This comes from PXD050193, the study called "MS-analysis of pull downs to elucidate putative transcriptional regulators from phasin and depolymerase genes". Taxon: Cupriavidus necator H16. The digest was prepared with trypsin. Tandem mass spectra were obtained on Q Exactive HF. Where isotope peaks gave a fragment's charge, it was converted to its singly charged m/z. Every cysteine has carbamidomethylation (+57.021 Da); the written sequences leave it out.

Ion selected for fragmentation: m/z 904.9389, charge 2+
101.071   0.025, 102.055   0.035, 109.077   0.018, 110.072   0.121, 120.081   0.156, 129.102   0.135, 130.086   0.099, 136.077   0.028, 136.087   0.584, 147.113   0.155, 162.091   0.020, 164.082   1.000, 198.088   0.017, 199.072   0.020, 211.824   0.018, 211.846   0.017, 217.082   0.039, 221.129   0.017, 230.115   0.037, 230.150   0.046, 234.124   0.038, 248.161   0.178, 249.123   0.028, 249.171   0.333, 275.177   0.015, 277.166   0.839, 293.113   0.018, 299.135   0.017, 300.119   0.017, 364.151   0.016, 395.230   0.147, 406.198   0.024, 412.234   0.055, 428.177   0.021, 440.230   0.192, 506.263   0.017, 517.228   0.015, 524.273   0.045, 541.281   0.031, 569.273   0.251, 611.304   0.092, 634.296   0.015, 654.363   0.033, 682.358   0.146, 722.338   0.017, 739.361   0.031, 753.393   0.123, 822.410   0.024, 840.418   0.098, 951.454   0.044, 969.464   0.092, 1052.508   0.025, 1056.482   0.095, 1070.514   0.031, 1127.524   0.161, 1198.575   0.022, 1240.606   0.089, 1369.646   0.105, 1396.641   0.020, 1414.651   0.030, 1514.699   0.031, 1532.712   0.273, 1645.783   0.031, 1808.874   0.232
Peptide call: (+26)-HLYEIASETQSEFTK
Certainty: 85%
Also possible: nothing close
Precursor mass error: +0.2 ppm
Matched intensity: 97%
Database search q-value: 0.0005
Protein's organism: Cupriavidus necator
Peak labels: 101.071 imm(Q) | 102.055 imm(E) | 110.072 imm(H) | 120.081 imm(F) | 129.102 y1-H2O | 130.086 y1-NH3 | 136.077 imm(Y) | 136.087 a1 | 147.113 y1 | 164.082 b1 | 199.072 SE-H2O internal | 217.082 SE internal | 221.129 FT-CO internal | 230.115 TQ internal | 230.150 y2-H2O | 248.161 y2 | 249.123 FT internal | 249.171 a2 | 277.166 b2 | 293.113 YE internal | 364.151 SEF internal | 395.230 y3 | 406.198 LYE internal | 412.234 a3 | 440.230 b3 | 506.263 y4-H2O | 524.273 y4 | 541.281 a4 | 569.273 b4 | 611.304 y5 | 634.296 b11-H2O²⁺ | 654.363 a5 | 682.358 b5 | 722.338 y6-NH3 | 739.361 y6 | 753.393 b6 | 822.410 b7-H2O | 840.418 b7 | 951.454 b8-H2O | 969.464 b8 | 1052.508 b9-H2O | 1056.482 y9 | 1070.514 b9 | 1127.524 y10 | 1198.575 b10 | 1240.606 y11 | 1369.646 y12 | 1396.641 b12-H2O | 1414.651 b12 | 1514.699 y13-H2O | 1532.712 y13 | 1645.783 y14 | 1808.874 precursor